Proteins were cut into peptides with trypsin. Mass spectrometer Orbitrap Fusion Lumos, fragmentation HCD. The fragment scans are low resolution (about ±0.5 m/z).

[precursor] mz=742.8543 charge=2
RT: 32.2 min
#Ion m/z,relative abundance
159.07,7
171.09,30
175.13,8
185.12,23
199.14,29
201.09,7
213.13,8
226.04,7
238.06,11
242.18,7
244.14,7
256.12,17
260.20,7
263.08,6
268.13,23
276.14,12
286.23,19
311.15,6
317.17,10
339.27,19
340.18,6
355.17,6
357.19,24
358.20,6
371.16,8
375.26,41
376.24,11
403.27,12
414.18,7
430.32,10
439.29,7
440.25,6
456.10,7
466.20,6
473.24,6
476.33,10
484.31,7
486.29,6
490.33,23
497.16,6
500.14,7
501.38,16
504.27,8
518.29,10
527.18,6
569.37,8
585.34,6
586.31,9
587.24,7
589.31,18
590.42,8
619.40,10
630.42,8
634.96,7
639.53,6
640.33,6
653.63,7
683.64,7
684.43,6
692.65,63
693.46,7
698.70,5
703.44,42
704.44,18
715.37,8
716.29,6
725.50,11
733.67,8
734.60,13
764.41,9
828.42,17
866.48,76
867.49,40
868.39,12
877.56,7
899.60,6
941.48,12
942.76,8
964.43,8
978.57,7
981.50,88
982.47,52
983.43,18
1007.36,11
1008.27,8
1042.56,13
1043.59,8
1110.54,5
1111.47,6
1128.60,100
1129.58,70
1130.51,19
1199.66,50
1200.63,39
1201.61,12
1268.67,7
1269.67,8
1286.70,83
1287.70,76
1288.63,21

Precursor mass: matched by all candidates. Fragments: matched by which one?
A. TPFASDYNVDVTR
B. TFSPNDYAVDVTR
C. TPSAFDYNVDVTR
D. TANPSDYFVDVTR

C, TPSAFDYNVDVTR. Compare the matched b and y ions: 14 for A, 8 for B, 18 for C and 9 for D.

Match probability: 99%
Annotated peaks:
171.09  a2
175.13  y1
199.14  b2
268.13  b3-H2O
276.14  y2
286.23  b3
339.27  b4-H2O
357.19  b4
375.26  y3
376.24  y3 isotope
473.24  y4-NH3
476.33  a5
486.29  b5-H2O
490.33  y4
504.27  b5
589.31  y5
590.42  y5 isotope
619.40  b6
692.65  y12^2+
703.44  y6
704.44  y6 isotope
764.41  b7-H2O
866.48  y7
867.49  y7 isotope
978.57  b9-NH3
981.50  y8
982.47  y8 isotope
1111.47  y9-NH3
1128.60  y9
1129.58  y9 isotope
1199.66  y10
1200.63  y10 isotope
1268.67  y11-H2O
1269.67  y11-NH3
1286.70  y11
1287.70  y11 isotope